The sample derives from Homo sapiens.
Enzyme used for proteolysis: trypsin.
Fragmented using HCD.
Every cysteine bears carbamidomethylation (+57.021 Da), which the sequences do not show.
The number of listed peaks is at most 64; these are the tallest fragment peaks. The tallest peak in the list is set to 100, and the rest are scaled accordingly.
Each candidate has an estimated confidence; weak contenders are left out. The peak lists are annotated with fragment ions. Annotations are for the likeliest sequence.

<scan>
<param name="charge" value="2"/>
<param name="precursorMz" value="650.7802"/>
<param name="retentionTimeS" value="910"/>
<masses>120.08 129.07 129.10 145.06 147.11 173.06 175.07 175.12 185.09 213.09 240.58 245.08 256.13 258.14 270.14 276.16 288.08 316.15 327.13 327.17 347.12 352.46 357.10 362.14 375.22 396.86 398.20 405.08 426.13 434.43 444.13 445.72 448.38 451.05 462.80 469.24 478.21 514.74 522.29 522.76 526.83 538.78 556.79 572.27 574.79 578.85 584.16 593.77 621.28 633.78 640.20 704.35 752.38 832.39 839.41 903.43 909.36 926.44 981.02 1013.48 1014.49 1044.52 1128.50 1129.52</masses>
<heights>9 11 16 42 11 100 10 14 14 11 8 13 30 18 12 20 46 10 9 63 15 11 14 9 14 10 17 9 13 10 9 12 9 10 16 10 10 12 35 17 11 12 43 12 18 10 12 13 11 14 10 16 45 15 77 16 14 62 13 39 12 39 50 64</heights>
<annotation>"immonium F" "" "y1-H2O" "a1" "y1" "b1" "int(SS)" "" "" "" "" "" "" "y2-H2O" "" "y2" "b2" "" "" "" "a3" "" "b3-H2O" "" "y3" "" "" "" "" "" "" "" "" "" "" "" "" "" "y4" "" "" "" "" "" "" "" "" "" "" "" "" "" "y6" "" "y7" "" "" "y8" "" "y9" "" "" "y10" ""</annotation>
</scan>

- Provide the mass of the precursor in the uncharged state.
  1299.546 Da [(m/z − 1.00728) × 2].

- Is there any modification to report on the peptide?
  Yes, the peptide carries carbamylation on the N-terminus.

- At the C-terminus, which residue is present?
  K = lysine.

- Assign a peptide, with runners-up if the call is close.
  (carb)-EDSSSTEFVEK
Reliability: confident
Runners-up: none found

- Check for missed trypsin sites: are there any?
  It has none.

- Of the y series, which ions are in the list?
  y1, y2, y3, y4, y6, y7, y8, y9 and y10.

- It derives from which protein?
  Sorting nexin-2 (SNX2, O60749), residues 224 to 234.